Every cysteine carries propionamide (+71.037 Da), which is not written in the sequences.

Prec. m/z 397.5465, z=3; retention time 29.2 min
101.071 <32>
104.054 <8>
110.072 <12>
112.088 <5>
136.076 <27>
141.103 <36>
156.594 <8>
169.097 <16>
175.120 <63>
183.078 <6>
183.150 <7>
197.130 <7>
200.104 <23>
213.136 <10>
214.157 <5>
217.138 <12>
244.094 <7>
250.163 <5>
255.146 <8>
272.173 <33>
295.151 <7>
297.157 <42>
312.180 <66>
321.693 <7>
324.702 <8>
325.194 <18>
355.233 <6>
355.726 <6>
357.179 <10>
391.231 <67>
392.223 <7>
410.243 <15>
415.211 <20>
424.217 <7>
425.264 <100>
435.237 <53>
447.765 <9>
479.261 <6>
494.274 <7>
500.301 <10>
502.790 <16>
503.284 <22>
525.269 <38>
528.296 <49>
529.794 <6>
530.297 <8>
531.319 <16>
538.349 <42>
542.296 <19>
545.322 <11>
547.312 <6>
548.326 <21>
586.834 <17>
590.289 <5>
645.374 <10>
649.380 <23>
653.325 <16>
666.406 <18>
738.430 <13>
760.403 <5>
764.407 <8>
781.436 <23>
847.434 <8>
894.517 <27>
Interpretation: MIVSGLHFMR
Estimated confidence: 0.90
Molecular formula: C53H87N15O12S2
Mass error: +6.4 ppm
Share of listed intensity explained: 13%
Cleavages seen: 5 of 9
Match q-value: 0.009
Observed mass: 1189.618 Da
Residues whose order the peaks leave open: I2-V3, G5-L6, H7-M9
Annotated peaks: 175.12 is y1, 415.21 is y7-H2O++, 217.14 is a2, 110.07 is imm(H), 847.43 is y7, 104.05 is imm(M), 530.30 is y9++, 424.22 is y7++, 590.29 is y4, 760.40 is y6, 112.09 is imm(R-NH3)

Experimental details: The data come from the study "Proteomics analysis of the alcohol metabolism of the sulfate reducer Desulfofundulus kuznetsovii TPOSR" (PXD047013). Source organism: Desulfofundulus sp. TPOSR. Recorded for this sample: strain: TPOSR (DSM 110707); genome: GCF_011393055.1; material: cells; treatment: lactate (20 mM) as electron donor; time: mid-exponential phase. The proteins underwent trypsin digestion. Measured on Orbitrap Exploris 480 (HCD).